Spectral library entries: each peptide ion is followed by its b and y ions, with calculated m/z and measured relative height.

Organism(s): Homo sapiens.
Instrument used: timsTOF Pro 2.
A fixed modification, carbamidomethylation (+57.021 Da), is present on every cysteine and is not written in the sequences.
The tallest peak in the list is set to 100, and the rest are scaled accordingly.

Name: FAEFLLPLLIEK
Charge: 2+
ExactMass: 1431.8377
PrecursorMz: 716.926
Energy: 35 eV
mzs: [219.1128,276.1554,348.1554,389.2395,495.2238,502.3235,608.3079,615.4076,712.4603,721.3920,825.5444,931.5287,938.6285,1044.6128,1085.6969,1157.6969,1214.7395,1285.7766,1286.7395]
intensities: [13.1,21.6,70.8,19.9,31.3,14.0,12.7,4.2,100.0,18.2,41.1,25.0,53.4,17.8,27.1,15.7,5.1,33.9,5.1]
assignment: ["b2","y2","b3","y3","b4","y4","b5","y5","y6","b6","y7","b8","y8","b9","y9","b10","y10","y11","b11"]

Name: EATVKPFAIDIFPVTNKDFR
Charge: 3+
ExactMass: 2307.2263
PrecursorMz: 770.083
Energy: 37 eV
mzs: [302.1347,322.1874,401.2031,422.7318,437.2143,440.2378,488.7642,529.2980,536.7873,562.2984,565.3093,593.3293,618.8404,679.3522,732.8959,780.3999,844.4564,879.4683,890.4750,954.5225,957.5404,976.5211,1004.0568,1054.5806,1072.5674,1123.5895,1185.6514,1332.7198,1351.7004,1464.7845]
intensities: [27.4,80.8,8.2,11.0,32.9,39.7,100.0,6.8,64.4,47.3,8.2,9.6,24.0,35.6,54.1,33.6,6.8,32.2,7.5,16.4,21.2,71.2,67.1,7.5,52.7,39.7,7.5,33.6,8.9,28.1]
assignment: ["b3","y2","b4","b8^2+","y3","y7^2+","y8^2+","b5","b10^2+","y9^2+","y4","b11^2+","y10^2+","y5","y12^2+","y6","b8","y7","y15^2+","y16^2+","b9","y8","y17^2+","y18^2+","b10","y9","b11","b12","y11","y12"]

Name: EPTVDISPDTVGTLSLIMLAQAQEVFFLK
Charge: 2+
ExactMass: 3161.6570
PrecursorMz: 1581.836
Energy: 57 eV
mzs: [554.3337,655.3297,1109.5990,1154.5576,1424.7606,1425.7108]
intensities: [77.3,28.0,81.3,13.3,100.0,46.7]
assignment: ["y4","b6","y9","b11","y12","b14"]

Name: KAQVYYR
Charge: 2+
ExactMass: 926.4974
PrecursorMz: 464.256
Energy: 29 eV
mzs: [328.1979,338.1823,427.2664,501.2456,590.3297,600.3140,728.3726,799.4097]
intensities: [32.0,10.1,8.1,77.4,3.4,65.7,62.3,100.0]
assignment: ["b3","y2","b4","y3","b5","y4","y5","y6"]

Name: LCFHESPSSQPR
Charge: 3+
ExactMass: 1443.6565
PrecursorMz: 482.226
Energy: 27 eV
mzs: [400.2303,421.1904,487.2623,512.7440,558.2493,574.2944,666.2935,671.3471,758.3792,887.4218]
intensities: [20.2,34.6,9.6,100.0,10.6,20.2,68.3,63.5,36.5,65.4]
assignment: ["y3","b3","y4","y9^2+","b4","y5","y11^2+","y6","y7","y8"]

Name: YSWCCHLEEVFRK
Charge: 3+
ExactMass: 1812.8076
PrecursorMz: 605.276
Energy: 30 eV
mzs: [275.1790,450.2823,529.2931,609.3084,678.3933,689.3237,807.4359,825.8794,1057.5789,1217.6095]
intensities: [64.9,93.5,92.2,36.4,46.8,50.6,100.0,31.2,93.5,50.6]
assignment: ["y4^2+","y3","y8^2+","y9^2+","y5","y10^2+","y6","y12^2+","y8","y9"]

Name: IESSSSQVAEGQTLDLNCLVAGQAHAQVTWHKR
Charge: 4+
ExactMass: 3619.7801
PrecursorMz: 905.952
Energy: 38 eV
mzs: [330.1660,413.7378,417.1980,504.2300,513.2856,626.3521,709.8737,719.3206,727.3998,745.3922,794.9264,818.3890,826.4683,851.4684,889.4261,931.4838,988.5052,1018.4688,1025.5640,1045.0472,1075.4902,1102.5607,1159.1028,1162.6228,1203.5488,1209.6266,1302.1666,1402.2064,1418.7400,1451.7407,1532.7075]
intensities: [10.3,24.7,11.3,23.7,29.9,27.8,20.6,100.0,25.8,86.6,51.6,21.7,23.7,83.5,44.3,48.5,97.9,20.6,57.7,10.3,38.1,42.3,26.8,39.2,53.6,35.1,49.5,55.7,10.3,48.5,21.7]
assignment: ["b3","y6^2+","b4","b5","y8^2+","y4","y12^2+","b7","y5","y13^2+","y14^2+","b8","y6","y15^2+","b9","y16^2+","y17^2+","b10","y8","y18^2+","b11","y19^2+","y20^2+","y9","b12","y21^2+","y23^2+","y25^2+","y12","y26^2+","b15"]

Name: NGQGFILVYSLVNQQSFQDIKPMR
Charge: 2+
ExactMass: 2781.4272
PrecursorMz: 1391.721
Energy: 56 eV
mzs: [403.2122,531.3072,617.3042,644.3912,730.3882,829.4567,1079.5520,1491.7373]
intensities: [32.0,100.0,53.3,41.3,49.3,17.3,13.3,30.7]
assignment: ["y3","y4","b6","y5","b7","b8","b10","y12"]